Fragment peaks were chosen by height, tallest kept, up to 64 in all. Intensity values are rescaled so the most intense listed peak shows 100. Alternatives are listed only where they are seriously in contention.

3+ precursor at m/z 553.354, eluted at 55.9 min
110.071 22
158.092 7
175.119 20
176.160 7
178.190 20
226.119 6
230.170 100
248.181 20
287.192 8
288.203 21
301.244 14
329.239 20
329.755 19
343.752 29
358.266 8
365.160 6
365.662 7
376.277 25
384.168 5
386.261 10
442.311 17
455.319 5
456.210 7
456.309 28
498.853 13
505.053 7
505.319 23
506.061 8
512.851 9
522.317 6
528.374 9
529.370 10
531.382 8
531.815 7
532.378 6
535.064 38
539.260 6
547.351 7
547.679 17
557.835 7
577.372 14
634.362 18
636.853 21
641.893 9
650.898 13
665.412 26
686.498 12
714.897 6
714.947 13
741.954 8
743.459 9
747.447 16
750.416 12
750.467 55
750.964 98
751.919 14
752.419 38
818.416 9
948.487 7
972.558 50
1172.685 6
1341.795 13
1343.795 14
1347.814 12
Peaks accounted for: 376.277 (y1 +K(tmt)); 505.319 (y2 +E); 634.362 (y3 +E); 747.447 (y4 +L); 972.558 (y6 +PQ); 665.412 (y7 2+ +K(tmt)); 329.239 (b1 +(tmt)-V); 686.498 (b2 +K(tmt)); 343.752 (b2 2+); 456.309 (b4 2+ +PQ); 512.851 (b5 2+ +L); 577.372 (b6 2+ +E); 641.893 (b7 2+ +E); 358.266 (y1-H2O); 301.244 (a1); 547.351 (precursor-H2O 3+); 547.679 (precursor-NH3 3+); 230.170 (whole tag)
Candidate peptides:
  (tmt)-VK(tmt)PQLEEK(tmt) - 0.99
PTMs: a TMT 6/10/11-plex tag on the N-terminus, a TMT 6/10/11-plex tag on K2 and a TMT 6/10/11-plex tag on K8
Chemical formula: C67[13C]12H135N14[15N]3O20
Monoisotopic mass: 1657.0383 Da
Explained intensity: 39%
Bond coverage: 6 of 7
Protein match: Cystatin-A (CSTA, P01040)
Residues: 23-30
Taxon: Homo sapiens

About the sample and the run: The sample analysed here came from Homo sapiens. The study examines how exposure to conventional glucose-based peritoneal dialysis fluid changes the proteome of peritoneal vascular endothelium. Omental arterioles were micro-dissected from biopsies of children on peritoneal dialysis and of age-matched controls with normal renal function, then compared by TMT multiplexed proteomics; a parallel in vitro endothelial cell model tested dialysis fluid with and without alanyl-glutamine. The peptides result from digestion with trypsin. Setup: Q Exactive, HCD.